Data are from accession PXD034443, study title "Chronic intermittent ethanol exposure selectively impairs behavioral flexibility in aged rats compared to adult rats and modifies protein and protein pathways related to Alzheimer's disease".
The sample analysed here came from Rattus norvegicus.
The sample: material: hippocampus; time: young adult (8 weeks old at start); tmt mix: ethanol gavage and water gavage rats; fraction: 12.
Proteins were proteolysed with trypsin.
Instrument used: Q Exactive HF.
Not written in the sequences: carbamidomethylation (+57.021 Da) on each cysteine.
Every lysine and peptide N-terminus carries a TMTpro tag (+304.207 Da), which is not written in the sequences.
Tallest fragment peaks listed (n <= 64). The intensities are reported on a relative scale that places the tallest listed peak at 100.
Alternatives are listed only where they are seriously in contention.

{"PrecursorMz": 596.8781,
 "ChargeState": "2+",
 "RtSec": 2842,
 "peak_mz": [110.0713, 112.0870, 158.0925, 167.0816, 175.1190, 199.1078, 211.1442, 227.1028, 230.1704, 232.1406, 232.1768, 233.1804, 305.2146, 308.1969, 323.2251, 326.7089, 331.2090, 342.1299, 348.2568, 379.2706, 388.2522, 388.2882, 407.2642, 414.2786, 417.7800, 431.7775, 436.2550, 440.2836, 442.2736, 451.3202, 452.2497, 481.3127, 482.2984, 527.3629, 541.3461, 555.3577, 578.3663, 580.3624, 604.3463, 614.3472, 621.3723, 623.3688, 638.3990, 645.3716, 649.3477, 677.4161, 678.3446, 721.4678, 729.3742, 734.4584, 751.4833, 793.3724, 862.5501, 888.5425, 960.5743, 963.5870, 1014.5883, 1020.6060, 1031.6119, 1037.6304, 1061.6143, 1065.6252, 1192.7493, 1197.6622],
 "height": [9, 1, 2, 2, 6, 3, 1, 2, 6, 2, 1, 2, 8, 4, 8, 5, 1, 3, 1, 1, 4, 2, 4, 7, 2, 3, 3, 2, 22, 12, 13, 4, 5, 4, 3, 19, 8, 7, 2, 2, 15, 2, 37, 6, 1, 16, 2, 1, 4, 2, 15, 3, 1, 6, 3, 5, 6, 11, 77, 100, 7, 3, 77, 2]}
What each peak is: 175.12 = y1 | 232.14 = y2 | 331.21 = y3 | 541.35 = y5 | 638.40 = y6 | 751.48 = y7 | 442.27 = b1 | 555.36 = b2 | 862.55 = b5 | 431.78 = b5(2+) | 481.31 = b6(2+) | 158.09 = y1-17 | 621.37 = y6-17 | 734.46 = y7-17 | 414.28 = a1 | 527.36 = a2 | 1192.75 = prec | 308.20 = internal LPP | 407.26 = internal PPLV | 110.07 = immonium H | 112.09 = immonium R-17 | 305.21 = cleaved tag
Shortlist:
#1 HLPPLVGR: confident
Mods: only the fixed ones
Chemical formula: C49[13C]7H94N14[15N]2O12
Cleavages seen: 6 of 7
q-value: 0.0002
Protein: Sideroflexin-3 (Sfxn3, Q9JHY2)
Neutral mass: 1191.742 Da
Residues whose order the peaks leave open: P4-L5